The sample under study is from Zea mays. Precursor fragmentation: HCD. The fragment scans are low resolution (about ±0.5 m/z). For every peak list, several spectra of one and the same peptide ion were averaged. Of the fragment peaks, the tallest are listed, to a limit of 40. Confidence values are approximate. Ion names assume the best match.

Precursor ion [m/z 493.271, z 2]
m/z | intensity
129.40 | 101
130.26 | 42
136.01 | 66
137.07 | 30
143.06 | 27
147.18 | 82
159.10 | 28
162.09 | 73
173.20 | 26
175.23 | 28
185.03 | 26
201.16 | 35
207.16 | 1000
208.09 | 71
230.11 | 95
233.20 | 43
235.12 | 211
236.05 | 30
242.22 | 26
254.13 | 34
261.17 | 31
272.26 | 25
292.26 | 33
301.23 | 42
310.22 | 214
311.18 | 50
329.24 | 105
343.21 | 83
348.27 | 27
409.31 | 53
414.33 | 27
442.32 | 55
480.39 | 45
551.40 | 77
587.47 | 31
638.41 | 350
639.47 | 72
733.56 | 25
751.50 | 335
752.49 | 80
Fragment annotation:
147.18	y1 +K
310.22	y2 +Y
409.31	y3 +V
480.39	y4 +A
551.40	y5 +A
638.41	y6 +S
751.50	y7 +L
235.12	b2 +SF
348.27	b3 +L
292.26	y2-H2O
733.56	y7-H2O
207.16	a2
639.47	y6 13C
752.49	y7 13C
Leading candidate: SFLSAAVYK
Posterior probability: 99%
PTMs: none
Chemical formula: C47H72N10O13
Calculated monoisotopic mass: 984.5280 Da
Intensity explained: 68%
Bond coverage: 7 of 8
Stretches of unproven order: S1-F2